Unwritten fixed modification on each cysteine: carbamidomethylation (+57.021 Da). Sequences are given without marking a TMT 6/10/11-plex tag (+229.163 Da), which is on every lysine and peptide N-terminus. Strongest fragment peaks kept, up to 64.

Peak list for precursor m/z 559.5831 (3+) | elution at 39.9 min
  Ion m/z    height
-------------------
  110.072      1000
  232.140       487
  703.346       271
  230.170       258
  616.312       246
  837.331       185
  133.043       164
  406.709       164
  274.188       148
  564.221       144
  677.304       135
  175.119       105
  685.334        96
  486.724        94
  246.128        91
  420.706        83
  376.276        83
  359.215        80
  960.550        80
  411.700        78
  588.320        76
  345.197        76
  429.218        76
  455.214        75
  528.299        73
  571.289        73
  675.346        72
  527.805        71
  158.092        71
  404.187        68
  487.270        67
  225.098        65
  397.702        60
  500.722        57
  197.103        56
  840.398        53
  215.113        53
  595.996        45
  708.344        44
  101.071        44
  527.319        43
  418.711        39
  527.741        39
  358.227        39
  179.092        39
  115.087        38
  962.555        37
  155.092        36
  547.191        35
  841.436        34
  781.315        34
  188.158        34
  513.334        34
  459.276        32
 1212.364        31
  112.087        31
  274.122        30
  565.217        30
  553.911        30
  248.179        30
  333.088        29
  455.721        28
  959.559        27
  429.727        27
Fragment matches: 101.071: immonium Q | 110.072: immonium H | 112.087: immonium R-17 | 133.043: immonium C(cam) | 158.092: y1-17 | 175.119: y1 | 197.103: SH-28 internal | 215.113: y2-17 | 225.098: SH internal | 230.170: whole tag | 232.140: y2 | 246.128: CI-28 internal | 274.122: CI internal | 333.088: CGN[Deamidated] internal | 359.215: b1 | 404.187: y4 | 411.700: b5-18^2 | 420.706: b5^2 | 459.276: a2 | 487.270: b2 | 500.722: b6^2 | 547.191: y5-17 | 553.911: precursor-17^3 | 564.221: y5 | 588.320: a3 | 616.312: b3 | 675.346: a4 | 677.304: y6 | 685.334: b4-18 | 703.346: b4 | 837.331: y7 | 840.398: b5
Putative IDs:
1. EQESHCICGN[Deamidated]GR [firm]
Modified residues: deamidation on N10
Elemental formula: C62[13C]4H106N21[15N]O25S2
Precursor error: +1.7 ppm
Matched intensity: 71%
Bond coverage: 10 of 11
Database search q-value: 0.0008
Protein: Alpha-2-macroglobulin (A2M, A0A8C0PDB0)
Protein positions: 843-854
Taxon: Canis lupus

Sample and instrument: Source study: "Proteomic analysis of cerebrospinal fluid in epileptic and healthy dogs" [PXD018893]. The analysed material came from Canis lupus familiaris. The sample: material: cerebrospinal fluid. Enzymatic digestion was performed using trypsin. The instrument in this experiment was Q Exactive Plus.